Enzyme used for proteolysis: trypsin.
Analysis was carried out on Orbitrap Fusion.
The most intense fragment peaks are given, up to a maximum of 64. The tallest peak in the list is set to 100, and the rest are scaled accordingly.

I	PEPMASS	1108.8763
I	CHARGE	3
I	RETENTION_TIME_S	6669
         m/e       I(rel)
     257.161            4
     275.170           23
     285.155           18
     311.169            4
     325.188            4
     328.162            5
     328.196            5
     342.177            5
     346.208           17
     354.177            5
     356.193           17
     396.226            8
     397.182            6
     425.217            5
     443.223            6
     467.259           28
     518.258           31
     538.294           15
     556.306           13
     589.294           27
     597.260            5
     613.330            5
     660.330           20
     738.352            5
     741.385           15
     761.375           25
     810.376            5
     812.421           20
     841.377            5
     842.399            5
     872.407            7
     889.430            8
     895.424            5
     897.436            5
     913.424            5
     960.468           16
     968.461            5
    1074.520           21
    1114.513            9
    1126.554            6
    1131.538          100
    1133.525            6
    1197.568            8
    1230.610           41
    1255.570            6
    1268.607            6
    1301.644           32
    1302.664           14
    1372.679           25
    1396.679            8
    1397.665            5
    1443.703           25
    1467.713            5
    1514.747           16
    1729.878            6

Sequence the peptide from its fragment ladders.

Neutral mass 3323.607 Da (precursor m/z 1108.8763, 3+).

y series, reading in from the C-terminus, initial value water plus a proton (19.018):
y(n) 275.170: +256.152 = possibly K + Q
y(n) 346.208: +71.038 = A
y(n) 518.258: +172.050 = possibly D + G
y(n) 589.294: +71.036 = A
y(n) 660.330: +71.036 = A
y(n) 761.375: +101.045 = T
y(n) 889.430: +128.055 = Q
y(n) 960.468: +71.038 = A
y(n) 1074.520: +114.052 = N
y(n) 1131.538: +57.018 = G
y(n) 1230.610: +99.072 = V
y(n) 1301.644: +71.034 = A
y(n) 1372.679: +71.035 = A
y(n) 1443.703: +71.024 = A
y(n) 1514.747: +71.044 = A
Beyond the last y ion, up to the whole peptide (MH+): 1809.87 = a gap (residues unknown)

b fragments, read from the N-terminus, starting with one proton (1.007):
b(n) 285.155: +284.148 = possibly Q + R
b(n) 356.193: +71.038 = A
b(n) 443.223: +87.030 = S
b(n) 556.306: +113.083 = L/I
b(n) 613.330: +57.024 = G
b(n) 741.385: +128.055 = Q
b(n) 812.421: +71.036 = A
b(n) 1126.554: +314.133 = possibly Q + W
b(n) 1396.679: +270.125 = possibly N + R
b(n) 1467.713: +71.034 = A

Between the cleavages of b 1467.713 and y 1514.747, by the precursor mass: 343.16 = a gap (residues unknown)

These steps get as far as <284.148>ASLGQA<314.133><270.125>A<343.16>AAAAVGNAQTAA<172.050>A<256.152>, leaving the gaps open. L stands for leucine or isoleucine, which have the same mass.

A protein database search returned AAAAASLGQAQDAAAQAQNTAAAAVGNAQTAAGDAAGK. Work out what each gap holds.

Gap 284.148 -> AAAA (284.148)
Gap 314.133 -> QDA (314.123)
Gap 270.125 -> AAQ (270.133)
Gap 343.16 -> QNT (343.149)
Gap 172.050 -> GD (172.048)
Gap 256.152 -> AGK (256.154)
Its calculated mass is 3323.609 Da, and the precursor gives 3323.607.

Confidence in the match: confident, 99%
Assigned peaks: y3 = 275.17 | y4 = 346.21 | y6 = 518.26 | y7 = 589.29 | y8 = 660.33 | y9 = 761.38 | y10 = 889.43 | y11 = 960.47 | y12 = 1074.52 | y13 = 1131.54 | y14 = 1230.61 | y15 = 1301.64 | y16 = 1372.68 | y17 = 1443.70 | y18 = 1514.75 | b4 = 285.16 | b5 = 356.19 | b6 = 443.22 | b7 = 556.31 | b8 = 613.33 | b9 = 741.39 | b10 = 812.42 | b13 = 1126.55 | b14 = 1197.57 | b15 = 1268.61 | b16 = 1396.68 | b17 = 1467.71 | y3-H2O = 257.16 | y4-H2O = 328.20 | y10-NH3 = 872.41 | y13-NH3 = 1114.51 | b6-H2O = 425.22 | b7-H2O = 538.29 | int(QAQ) = 328.16 | int(AAAQ) = 342.18